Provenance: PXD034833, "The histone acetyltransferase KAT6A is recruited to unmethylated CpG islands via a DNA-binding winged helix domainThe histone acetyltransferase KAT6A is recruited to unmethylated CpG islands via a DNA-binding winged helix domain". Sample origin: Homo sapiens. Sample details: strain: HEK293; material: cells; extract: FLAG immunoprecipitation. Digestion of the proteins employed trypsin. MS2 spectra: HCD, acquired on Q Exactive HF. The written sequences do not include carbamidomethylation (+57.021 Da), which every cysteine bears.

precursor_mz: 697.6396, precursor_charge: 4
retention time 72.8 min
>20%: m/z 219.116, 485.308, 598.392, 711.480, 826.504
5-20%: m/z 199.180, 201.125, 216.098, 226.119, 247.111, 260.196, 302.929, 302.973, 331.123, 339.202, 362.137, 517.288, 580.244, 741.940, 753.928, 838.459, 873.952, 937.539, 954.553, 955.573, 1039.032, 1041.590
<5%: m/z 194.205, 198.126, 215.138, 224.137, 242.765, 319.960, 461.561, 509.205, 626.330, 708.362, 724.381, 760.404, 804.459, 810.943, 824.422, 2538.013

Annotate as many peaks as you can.
int VT = 201.13 | int TL = 215.14 | int SQ = 216.10 | a2 = 219.12 | int PQ = 226.12 | b2 = 247.11 | y2 = 260.20 | int SQD = 331.12 | int IPQ = 339.20 | b3 = 362.14 | y4 = 485.31 | b4 = 509.21 | b5 = 580.24 | y5 = 598.39 | y6 = 711.48 | b14++ = 760.40 | y7 = 826.50 | b16++ = 838.46 | y8-NH3 = 937.54 | y8 = 954.55 | b20++ = 1039.03 | y9 = 1041.59

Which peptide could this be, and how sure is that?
{"M[Oxidation]VDFAGVKDKVTLVVGASQDIIPQLK": 0.99}

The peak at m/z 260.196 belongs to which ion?
That's y2 at m/z 260.196, in other words the last 2 residues (LK), charge 1+.

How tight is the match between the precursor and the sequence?
Calculated m/z: 697.6386; error: +1.5 ppm.

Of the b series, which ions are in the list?
b2, b3, b4, b5, b14, b16 and b20.

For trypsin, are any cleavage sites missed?
2, namely after K8 and K10.